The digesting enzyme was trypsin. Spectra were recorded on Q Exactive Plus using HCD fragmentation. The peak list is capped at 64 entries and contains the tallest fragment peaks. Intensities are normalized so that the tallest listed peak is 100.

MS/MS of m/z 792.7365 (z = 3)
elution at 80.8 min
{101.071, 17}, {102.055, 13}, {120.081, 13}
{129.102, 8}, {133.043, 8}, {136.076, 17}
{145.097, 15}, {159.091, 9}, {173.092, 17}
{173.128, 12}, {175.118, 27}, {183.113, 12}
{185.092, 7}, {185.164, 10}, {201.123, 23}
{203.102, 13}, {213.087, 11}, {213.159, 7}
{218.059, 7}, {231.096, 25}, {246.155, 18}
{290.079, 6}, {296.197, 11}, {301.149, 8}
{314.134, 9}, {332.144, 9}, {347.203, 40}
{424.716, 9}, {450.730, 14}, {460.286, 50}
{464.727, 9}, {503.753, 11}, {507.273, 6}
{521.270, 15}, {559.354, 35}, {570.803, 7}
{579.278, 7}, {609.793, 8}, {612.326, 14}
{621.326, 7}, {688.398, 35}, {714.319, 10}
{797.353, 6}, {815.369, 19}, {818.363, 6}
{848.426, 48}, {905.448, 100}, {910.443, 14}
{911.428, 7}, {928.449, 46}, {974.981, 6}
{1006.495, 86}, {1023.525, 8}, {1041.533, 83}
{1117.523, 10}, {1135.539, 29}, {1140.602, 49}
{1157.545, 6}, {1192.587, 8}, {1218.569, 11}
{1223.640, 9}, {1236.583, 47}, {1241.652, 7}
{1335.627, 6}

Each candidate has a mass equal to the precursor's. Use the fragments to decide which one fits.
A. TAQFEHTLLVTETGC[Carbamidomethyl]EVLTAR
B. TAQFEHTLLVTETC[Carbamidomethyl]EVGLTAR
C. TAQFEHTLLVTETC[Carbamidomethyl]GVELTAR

The peptide is TAQFEHTLLVTETGC[Carbamidomethyl]EVLTAR (A). The counts of b and y ions that match are 25 for A, 21 for B and 22 for C.

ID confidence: 0.99
Fragment assignments: 101.071 Q immonium | 102.055 E immonium | 120.081 F immonium | 133.043 C(cam) immonium | 145.097 a2 | 173.092 b2 | 173.128 int VT-CO | 175.118 y1 | 183.113 int VT-H2O | 185.164 int LV-CO | 201.123 int VT | 203.102 int TE-CO | 213.087 int TE-H2O | 213.159 int LV | 218.059 int GC[Carbamidomethyl] | 231.096 int TE | 246.155 y2 | 290.079 int C[Carbamidomethyl]E | 301.149 b3 | 314.134 int TET-H2O | 332.144 int TET | 347.203 y3 | 424.716 y7++ | 460.286 y4 | 464.727 b8++ | 503.753 y9++ | 521.270 b9++ | 559.354 y5 | 570.803 b10++ | 609.793 y11-H2O++ | 612.326 b11-H2O++ | 621.326 b11++ | 688.398 y6 | 714.319 b6 | 797.353 b7-H2O | 815.369 b7 | 848.426 y7 | 905.448 y8 | 910.443 b8-H2O | 911.428 b8-NH3 | 928.449 b8 | 1006.495 y9 | 1023.525 b9-H2O | 1041.533 b9 | 1117.523 y10-H2O | 1135.539 y10 | 1140.602 b10 | 1218.569 y11-H2O | 1223.640 b11-H2O | 1236.583 y11 | 1241.652 b11